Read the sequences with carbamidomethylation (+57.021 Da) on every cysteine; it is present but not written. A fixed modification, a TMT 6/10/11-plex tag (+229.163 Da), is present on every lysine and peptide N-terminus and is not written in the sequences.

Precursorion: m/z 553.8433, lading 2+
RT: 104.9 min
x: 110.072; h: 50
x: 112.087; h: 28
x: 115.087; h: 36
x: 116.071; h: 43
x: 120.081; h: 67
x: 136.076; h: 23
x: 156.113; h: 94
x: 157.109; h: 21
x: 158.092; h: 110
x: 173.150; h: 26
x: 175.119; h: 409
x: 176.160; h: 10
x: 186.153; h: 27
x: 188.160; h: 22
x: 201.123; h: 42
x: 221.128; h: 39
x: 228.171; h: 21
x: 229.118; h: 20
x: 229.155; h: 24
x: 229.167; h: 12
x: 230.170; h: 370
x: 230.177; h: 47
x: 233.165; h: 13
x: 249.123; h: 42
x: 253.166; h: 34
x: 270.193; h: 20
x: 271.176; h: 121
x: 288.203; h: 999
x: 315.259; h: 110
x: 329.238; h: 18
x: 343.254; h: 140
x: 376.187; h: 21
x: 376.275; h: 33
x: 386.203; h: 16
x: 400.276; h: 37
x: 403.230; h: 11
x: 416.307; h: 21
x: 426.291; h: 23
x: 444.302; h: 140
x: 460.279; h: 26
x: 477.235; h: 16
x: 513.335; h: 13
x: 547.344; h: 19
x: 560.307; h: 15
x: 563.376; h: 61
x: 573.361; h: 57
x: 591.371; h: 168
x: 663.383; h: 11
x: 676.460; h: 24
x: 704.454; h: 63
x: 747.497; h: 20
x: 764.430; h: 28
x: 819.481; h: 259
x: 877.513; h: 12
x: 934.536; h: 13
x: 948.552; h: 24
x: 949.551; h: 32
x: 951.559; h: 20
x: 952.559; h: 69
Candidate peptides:
#1 LTFLDLR 0.99
Formula: C49[13C]4H88N11[15N]O13
Theoretical neutral mass: 1105.6698 Da
Intensity explained: 81%
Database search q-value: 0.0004
Protein: Leucine-rich repeat-containing protein 40 (LRRC40, Q9H9A6)
Residues: 474-480
Neutral mass: 1105.672 Da
Order not shown by the fragments: none
Ions assigned: 112.087 = imm(R-NH3); 120.081 = imm(F); 157.109 = y1-H2O; 158.092 = y1-NH3; 175.119 = y1; 201.123 = int LD-CO; 221.128 = int TF-CO; 229.118 = int LD; 230.170 = tag ion; 249.123 = int TF; 270.193 = y2-H2O; 271.176 = y2-NH3; 288.203 = y2; 315.259 = a1; 343.254 = b1; 376.187 = int FLD; 386.203 = y3-NH3; 403.230 = y3; 416.307 = a2; 426.291 = b2-H2O; 444.302 = b2; 477.235 = int TFLD; 563.376 = a3; 573.361 = b3-H2O; 591.371 = b3; 663.383 = y5; 676.460 = a4; 704.454 = b4; 764.430 = y6; 819.481 = b5

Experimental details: Sample organism: Homo sapiens. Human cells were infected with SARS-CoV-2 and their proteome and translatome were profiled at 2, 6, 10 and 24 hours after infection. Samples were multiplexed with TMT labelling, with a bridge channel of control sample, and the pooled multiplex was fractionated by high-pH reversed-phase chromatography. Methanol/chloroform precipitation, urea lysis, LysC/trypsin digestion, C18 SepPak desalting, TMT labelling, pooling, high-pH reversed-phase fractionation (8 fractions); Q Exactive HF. Sample details: run type: fraction series; material: cells; fraction: 7. The proteins had been digested by trypsin. Recorded with HCD fragmentation (instrument: Q Exactive HF).